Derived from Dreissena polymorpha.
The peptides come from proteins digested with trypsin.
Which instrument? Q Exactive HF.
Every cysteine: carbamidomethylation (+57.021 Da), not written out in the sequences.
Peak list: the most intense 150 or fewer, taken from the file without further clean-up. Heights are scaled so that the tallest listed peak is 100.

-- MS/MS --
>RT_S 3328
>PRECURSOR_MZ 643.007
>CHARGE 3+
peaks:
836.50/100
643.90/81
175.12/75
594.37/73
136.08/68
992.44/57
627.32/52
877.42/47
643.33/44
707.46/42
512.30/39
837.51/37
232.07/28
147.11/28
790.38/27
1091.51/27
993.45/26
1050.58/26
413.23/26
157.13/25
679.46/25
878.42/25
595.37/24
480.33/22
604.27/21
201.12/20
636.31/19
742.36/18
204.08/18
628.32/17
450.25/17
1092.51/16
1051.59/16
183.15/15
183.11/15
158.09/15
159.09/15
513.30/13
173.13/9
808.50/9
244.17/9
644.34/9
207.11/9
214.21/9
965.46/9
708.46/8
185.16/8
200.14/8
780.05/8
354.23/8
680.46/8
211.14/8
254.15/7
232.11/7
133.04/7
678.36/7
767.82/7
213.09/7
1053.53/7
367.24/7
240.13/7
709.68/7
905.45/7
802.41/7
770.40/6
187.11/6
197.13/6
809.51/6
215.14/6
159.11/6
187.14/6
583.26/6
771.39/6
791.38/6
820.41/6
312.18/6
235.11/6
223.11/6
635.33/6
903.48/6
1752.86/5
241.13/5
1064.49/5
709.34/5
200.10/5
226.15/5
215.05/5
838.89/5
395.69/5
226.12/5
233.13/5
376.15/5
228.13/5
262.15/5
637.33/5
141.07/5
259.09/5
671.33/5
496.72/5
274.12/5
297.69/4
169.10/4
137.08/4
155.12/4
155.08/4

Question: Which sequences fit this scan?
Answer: RPLINLEVDSYDVTHR
ID confidence: 0.99

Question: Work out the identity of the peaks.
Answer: 136.08 imm(Y); 137.08 imm(Y) M+1; 158.09 y1-NH3+; 173.13 int(VT-CO); 175.12 y1+; 183.11 int(VT-H2O); 183.15 int(PL-CO); 200.14 int(IN-CO); 201.12 int(VT); 207.11 y3++; 211.14 int(PL); 228.13 int(IN); 297.69 b5++; 312.18 y2+; 354.23 b6++; 367.24 b3+; 395.69 y6++; 413.23 y3+; 480.33 b4+; 496.72 y8++; 512.30 y4+; 513.30 y4+ M+1; 594.37 b5+; 595.37 b5+ M+1; 627.32 y5+; 628.32 y5+ M+1; 637.33 parent-NH3+++; 679.46 a6+; 680.46 a6+ M+1; 707.46 b6+; 708.46 b6+ M+1; 790.38 y6+; 791.38 y6+ M+1; 808.50 a7+; 809.51 a7+ M+1; 836.50 b7+; 837.51 b7+ M+1; 877.42 y7+; 878.42 y7+ M+1; 992.44 y8+; 993.45 y8+ M+1; 1050.58 b9+; 1051.59 b9+ M+1; 1091.51 y9+; 1092.51 y9+ M+1; 1752.86 b15+

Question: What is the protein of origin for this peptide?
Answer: Caspase-3 (DPMN_103598, A0A9D4H690), residues 80 to 95.